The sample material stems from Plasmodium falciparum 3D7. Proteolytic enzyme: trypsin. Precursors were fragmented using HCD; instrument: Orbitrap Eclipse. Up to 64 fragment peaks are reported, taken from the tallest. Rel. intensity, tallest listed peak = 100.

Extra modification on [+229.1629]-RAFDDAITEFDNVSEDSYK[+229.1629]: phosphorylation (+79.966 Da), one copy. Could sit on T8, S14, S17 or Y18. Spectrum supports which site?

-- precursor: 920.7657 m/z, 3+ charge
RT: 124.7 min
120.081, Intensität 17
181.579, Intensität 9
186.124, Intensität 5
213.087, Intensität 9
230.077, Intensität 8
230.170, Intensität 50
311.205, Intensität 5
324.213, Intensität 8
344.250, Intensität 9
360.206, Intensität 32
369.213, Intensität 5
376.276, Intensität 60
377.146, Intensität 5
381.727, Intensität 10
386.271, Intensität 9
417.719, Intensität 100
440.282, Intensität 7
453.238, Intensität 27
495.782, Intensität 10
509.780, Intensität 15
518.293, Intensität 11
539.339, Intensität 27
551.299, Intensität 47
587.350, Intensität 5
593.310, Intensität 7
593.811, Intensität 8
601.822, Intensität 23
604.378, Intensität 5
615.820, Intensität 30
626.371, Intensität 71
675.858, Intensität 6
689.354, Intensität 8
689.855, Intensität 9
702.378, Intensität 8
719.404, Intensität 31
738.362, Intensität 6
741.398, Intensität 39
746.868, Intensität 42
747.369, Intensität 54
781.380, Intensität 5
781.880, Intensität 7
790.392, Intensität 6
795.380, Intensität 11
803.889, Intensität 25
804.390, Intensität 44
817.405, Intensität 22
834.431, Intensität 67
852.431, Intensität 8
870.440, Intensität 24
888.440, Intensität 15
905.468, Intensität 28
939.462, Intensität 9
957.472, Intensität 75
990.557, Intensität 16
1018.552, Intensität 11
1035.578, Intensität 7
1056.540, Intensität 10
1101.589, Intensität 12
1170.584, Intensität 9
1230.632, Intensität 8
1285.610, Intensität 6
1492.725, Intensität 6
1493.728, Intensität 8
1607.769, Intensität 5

Supporting ion data: y6 at 957.472, y7 at 1056.540 and y8 at 1170.584. Fit: T8, not S14. Ion evidence (y3 at 626.371, y4 at 741.398 and y6 at 957.472) fits T8, not S17. On the basis of y3 at 626.371, y4 at 741.398 and y6 at 957.472, the site that fits is T8, not Y18. It sits on T8: [+229.1629]-RAFDDAIT[+79.9663]EFDNVSEDSYK[+229.1629].

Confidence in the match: 99%
Explained peaks: 417.719 (b5^2); 957.472 (y6); 626.371 (y3); 834.431 (b5); 376.276 (y1); 747.369 (b11-H3PO4^2 iso1); 230.170 (tag ion); 551.299 (b8-H3PO4^2); 804.390 (b12-H3PO4^2 iso1); 746.868 (b11-H3PO4^2); 741.398 (y4); 360.206 (b4^2); 719.404 (b4); 615.820 (b9-H3PO4^2); 905.468 (b6); 453.238 (b6^2); 539.339 (y2); 803.889 (b12-H3PO4^2); 870.440 (y5); 817.405 (b5-NH3); 120.081 (imm F); 990.557 (a7); 888.440 (b6-NH3); 509.780 (b7^2); 1101.589 (b8-H3PO4); 1018.552 (b7); 1056.540 (y7); 939.462 (y6-H2O); 386.271 (b1); 689.855 (b10-H3PO4^2 iso1); 1170.584 (y8); 702.378 (b4-NH3); 230.077 (internal DN); 1230.632 (b9-H3PO4); 689.354 (b10-H3PO4^2); 852.431 (y5-H2O); 1493.728 (b11-H3PO4 iso1); 440.282 (b2-NH3); 1285.610 (y9); 1492.725 (b11-H3PO4); 604.378 (b3); 377.146 (internal FDN); 587.350 (b3-NH3)